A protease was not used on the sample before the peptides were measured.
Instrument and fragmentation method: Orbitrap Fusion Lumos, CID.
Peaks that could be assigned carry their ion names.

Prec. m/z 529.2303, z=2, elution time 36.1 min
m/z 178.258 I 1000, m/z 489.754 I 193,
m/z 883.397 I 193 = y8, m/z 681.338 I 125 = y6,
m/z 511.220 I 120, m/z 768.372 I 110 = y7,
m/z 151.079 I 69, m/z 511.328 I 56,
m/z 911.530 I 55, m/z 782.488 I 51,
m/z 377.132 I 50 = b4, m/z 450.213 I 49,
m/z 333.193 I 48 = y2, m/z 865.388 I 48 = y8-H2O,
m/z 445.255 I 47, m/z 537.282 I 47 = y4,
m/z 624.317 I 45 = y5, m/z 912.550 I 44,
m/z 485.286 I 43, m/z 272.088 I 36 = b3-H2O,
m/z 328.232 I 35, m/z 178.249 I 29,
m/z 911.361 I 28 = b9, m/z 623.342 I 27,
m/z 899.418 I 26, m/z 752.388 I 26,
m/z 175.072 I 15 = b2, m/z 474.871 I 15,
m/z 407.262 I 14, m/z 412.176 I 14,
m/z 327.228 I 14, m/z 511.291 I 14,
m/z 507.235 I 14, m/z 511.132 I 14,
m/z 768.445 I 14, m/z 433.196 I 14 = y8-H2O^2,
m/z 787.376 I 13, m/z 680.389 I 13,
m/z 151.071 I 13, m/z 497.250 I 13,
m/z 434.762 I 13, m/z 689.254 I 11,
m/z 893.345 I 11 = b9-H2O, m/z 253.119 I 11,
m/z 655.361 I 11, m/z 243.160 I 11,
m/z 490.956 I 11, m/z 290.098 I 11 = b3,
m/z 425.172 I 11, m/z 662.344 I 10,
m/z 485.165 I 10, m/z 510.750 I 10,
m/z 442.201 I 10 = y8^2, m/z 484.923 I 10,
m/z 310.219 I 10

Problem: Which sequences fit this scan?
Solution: SSDSGSGFWK
Confidence: 99%
Alternative assignments: none

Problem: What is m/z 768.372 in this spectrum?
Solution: The peak at m/z 768.372 is the ion y7, which here means the last 7 residues (SGSGFWK), charge 1+.